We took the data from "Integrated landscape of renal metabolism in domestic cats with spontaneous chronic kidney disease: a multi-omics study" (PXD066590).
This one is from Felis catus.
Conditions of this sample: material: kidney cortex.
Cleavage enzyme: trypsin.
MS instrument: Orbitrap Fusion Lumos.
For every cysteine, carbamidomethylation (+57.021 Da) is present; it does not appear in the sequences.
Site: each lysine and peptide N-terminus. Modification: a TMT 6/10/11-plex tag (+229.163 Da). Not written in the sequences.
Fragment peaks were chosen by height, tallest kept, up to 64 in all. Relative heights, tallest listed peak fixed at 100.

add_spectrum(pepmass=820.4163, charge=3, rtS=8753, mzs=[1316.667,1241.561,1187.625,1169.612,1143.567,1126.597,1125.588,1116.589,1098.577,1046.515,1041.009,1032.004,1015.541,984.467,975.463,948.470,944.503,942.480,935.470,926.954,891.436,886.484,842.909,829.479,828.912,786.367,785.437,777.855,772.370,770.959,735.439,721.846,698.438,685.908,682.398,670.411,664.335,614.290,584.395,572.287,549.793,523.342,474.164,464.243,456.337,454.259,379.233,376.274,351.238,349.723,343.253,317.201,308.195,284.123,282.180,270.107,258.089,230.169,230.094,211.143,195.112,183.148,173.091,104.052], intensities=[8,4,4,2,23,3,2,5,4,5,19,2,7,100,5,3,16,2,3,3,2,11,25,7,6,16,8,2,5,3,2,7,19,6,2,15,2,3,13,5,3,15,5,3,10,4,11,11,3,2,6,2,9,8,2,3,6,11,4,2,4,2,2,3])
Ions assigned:
376.274	y1 +K
523.342	y2 +F
670.411	y3 +F
785.437	y4 +D
886.484	y5 +T
1046.515	y6 +C
1143.567	y7 +P
572.287	y7++
343.253	b1 +L
456.337	b2 +I
584.395	b3 +Q
698.438	b4 +N
829.479	b5 +M
944.503	b6 +D
1015.541	b7 +A
1116.589	b8 +T
1187.625	b9 +A
1316.667	b10 +E
1098.577	b8-H2O
1169.612	b9-H2O
474.164	internal-PCTD
104.052	Imm-M
230.169	whole tag
Hits: {"LIQNMDATAEPCTDFFK": "99%"}
Modified residues: only the fixed ones; Molecular formula: C103[13C]8H173N23[15N]2O33S2; Theoretical neutral mass: 2458.2278 Da; Error: -0.3 ppm; Bond coverage: 16 of 16; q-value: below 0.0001; Protein: Neprilysin (MME, A0ABI7WS94); Location: 68-84; Organism: Felis catus; Measured neutral mass: 2458.227 Da; Residues whose order the peaks leave open: none